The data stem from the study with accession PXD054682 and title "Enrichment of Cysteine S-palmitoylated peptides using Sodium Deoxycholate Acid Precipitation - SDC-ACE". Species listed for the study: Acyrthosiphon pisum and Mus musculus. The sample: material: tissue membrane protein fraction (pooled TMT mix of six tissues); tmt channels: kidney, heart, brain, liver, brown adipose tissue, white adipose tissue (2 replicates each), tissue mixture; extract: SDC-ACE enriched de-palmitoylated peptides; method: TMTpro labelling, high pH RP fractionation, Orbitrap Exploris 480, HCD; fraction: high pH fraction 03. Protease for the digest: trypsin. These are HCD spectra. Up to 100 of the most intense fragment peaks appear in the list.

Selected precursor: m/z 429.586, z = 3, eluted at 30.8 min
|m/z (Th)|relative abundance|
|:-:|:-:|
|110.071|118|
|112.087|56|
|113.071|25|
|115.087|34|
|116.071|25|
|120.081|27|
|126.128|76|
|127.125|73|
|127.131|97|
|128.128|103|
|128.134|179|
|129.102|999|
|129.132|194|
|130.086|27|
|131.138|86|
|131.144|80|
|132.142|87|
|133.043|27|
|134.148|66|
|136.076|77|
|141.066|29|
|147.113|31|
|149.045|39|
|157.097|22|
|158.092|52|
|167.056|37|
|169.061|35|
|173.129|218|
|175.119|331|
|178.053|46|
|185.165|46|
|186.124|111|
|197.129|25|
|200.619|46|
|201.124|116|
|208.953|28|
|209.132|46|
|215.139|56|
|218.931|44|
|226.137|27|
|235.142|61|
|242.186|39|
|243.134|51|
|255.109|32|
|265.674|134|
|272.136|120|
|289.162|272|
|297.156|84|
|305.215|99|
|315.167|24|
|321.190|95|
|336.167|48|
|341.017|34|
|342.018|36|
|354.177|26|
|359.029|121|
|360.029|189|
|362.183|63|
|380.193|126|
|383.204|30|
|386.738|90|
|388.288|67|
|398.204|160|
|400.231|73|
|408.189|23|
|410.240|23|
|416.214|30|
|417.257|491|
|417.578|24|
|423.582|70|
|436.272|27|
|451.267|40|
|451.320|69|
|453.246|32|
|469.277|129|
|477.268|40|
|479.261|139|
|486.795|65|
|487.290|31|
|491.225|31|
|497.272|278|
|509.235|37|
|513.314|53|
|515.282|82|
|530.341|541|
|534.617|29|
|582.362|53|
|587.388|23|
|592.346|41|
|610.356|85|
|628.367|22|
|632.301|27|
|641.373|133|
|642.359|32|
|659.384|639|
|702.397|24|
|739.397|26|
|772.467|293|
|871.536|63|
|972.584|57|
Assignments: y_5 at 659.384, y_4 at 530.341, y_3 at 417.257, y_1 at 175.119, y_6 at 772.467, b_5-H2O at 497.272, y_2 at 289.162, int. TV-CO at 173.129, b_4-H2O at 398.204, y_4++ at 265.674, y_5-H2O at 641.373, y_2-NH3 at 272.136, int. TV at 201.124, int. GK at 186.124, y_5-H2O++ at 321.190, y_6++ at 386.738, b_6-H2O at 610.356, b_3-H2O at 297.156, b_5 at 515.282, y_3-NH3 at 400.231, prec-H2O+++ at 423.582, y_8++ at 486.795, y_7 at 871.536, y_8 at 972.584, int. IE-CO at 215.139, R-NH3 immonium at 112.087, y_4-NH3 at 513.314, y_1-NH3 at 158.092, int. IE at 243.134, y_3-NH3++ at 200.619, y_3++ at 209.132, int. LK at 242.186, b_2-H2O at 169.061, y_5-NH3 at 642.359, a_5 at 487.290, b_4 at 416.214, y_7++ at 436.272, b_7-H2O at 739.397, b_3 at 315.167, b_6 at 628.367
Peptide: EGKTVIELKNR
Match confidence: very high, 99%
Modifications: none; Formula: C55H99N17O18; Share of listed intensity explained: 54%; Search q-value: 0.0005; Protein's organism: Mus musculus; Observed mass: 1285.736 Da; Residues the ladder does not order: E1-K3